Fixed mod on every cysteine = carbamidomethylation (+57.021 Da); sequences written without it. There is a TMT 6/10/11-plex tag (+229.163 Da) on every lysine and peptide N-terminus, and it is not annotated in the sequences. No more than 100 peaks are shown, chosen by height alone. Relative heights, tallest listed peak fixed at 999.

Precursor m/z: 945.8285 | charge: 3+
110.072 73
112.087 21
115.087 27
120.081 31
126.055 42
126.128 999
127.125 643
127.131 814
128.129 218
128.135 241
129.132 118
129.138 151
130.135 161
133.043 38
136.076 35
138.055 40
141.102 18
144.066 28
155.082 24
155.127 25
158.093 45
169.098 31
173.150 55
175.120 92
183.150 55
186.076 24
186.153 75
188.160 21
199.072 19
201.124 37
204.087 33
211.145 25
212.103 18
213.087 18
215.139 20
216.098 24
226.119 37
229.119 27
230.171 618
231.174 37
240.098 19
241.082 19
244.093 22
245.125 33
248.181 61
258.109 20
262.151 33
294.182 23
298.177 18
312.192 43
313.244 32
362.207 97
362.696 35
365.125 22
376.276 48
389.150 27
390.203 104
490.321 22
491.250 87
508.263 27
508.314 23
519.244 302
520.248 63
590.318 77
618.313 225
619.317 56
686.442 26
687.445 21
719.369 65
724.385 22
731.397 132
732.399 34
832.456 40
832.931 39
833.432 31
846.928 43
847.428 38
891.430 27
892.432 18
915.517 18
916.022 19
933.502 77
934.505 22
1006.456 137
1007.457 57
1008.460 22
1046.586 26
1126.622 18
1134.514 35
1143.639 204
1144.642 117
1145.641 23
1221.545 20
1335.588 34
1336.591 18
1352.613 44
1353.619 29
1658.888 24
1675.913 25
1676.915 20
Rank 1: CEVLCN[Deamidated]QSNKPITLTVEQSR - 0.98
Formula: C113[13C]8H205N31[15N]2O40S2 | Mass error: -1.2 ppm | Protein: Transmembrane 9 superfamily member 4 (Tm9sf4, Q8BH24) | Protein positions: 100-119 | Protein's organism: Mus musculus | Observed mass: 2834.464 Da | Stretches of unproven order: T15-Q18
Identified fragments: 175.120 [y1], 262.151 [y2], 719.369 [y6], 832.456 [y7], 933.502 [y8], 1046.586 [y9], 1143.639 [y10], 915.517 [y14 2+], 390.203 [b1], 519.244 [b2], 618.313 [b3], 731.397 [b4], 891.430 [b5], 1006.456 [b6], 1134.514 [b7], 1221.545 [b8], 1335.588 [b9], 846.928 [b10 2+], 158.093 [y1-NH3], 245.125 [y2-NH3], 1126.622 [y10-NH3], 362.207 [a1], 491.250 [a2], 590.318 [a3], 183.150 [internal-PI-CO], 201.124 [internal-TV], 211.145 [internal-PI], 215.139 [internal-IT], 216.098 [internal-QS], 229.119 [internal-EV], 240.098 [internal-EQ-H2O], 244.093 [internal-N[Deamidated]Q], 258.109 [internal-EQ], 294.182 [internal-PIT-H2O], 312.192 [internal-PIT], 389.150 [internal-LCN[Deamidated]], 112.087 [imm. R-NH3], 133.043 [imm. C(cam)], 230.171 [intact tag], 126.128 [reporter], 127.125 [reporter], 127.131 [reporter], 128.129 [reporter], 128.135 [reporter], 129.132 [reporter], 129.138 [reporter], 130.135 [reporter], 231.174 [intact tag 13C], 520.248 [b2 13C], 619.317 [b3 13C], 732.399 [b4 13C], 847.428 [b10 2+ 13C], 892.432 [b5 13C], 916.022 [y14 2+ 13C], 934.505 [y8 13C], 1007.457 [b6 13C], 1008.460 [b6 13C2], 1144.642 [y10 13C], 1145.641 [y10 13C2], 1336.591 [b9 13C]

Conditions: The sample under study is from Mus musculus. Sample conditions: strain: C57BL/6J; material: pancreatic islets.